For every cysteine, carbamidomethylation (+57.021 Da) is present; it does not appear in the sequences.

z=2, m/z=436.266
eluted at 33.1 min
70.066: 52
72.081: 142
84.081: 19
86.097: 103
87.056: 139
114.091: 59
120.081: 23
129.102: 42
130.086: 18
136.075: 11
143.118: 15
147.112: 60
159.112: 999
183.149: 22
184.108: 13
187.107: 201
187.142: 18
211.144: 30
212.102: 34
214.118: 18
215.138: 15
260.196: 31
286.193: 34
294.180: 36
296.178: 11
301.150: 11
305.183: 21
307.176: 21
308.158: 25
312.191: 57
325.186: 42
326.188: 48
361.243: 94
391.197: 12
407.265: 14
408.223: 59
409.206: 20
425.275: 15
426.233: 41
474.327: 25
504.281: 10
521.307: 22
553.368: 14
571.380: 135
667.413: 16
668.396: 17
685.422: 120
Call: SVNPLTLK
How sure: 99%
Competing matches: nothing close
PTMs: none
Molecular formula: C39H70N10O12
Matched intensity: 88%
Bond coverage: 6 of 7
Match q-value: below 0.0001
From protein: ATP synthase subunit delta, chloroplastic (atpD, A0T0F0)
Fragment annotation: a2 at 159.112, b2 at 187.107, V immonium at 72.081, N immonium at 87.056, y5 at 571.380, y6 at 685.422, L/I immonium at 86.097, y3 at 361.243, y1 at 147.112, PLT internal at 312.191, P immonium at 70.066, NPL internal at 325.186, y1-H2O at 129.102, NPLT internal at 426.233, PLT-H2O internal at 294.180, y5^2 at 286.193, NP internal at 212.102, y2 at 260.196, PL internal at 211.144, y4 at 474.327, PL-CO internal at 183.149, K-NH3 immonium at 84.081, LT-CO internal at 187.142, VN internal at 214.118, y1-NH3 at 130.086, y6-NH3 at 668.396, y6-H2O at 667.413, LT internal at 215.138, PLTL internal at 425.275, y5-H2O at 553.368, NP-CO internal at 184.108, b3 at 301.150

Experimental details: The sample is from Phaeodactylum tricornutum. The sample: material: cells. The protease here was trypsin. MS instrument: Q Exactive Plus.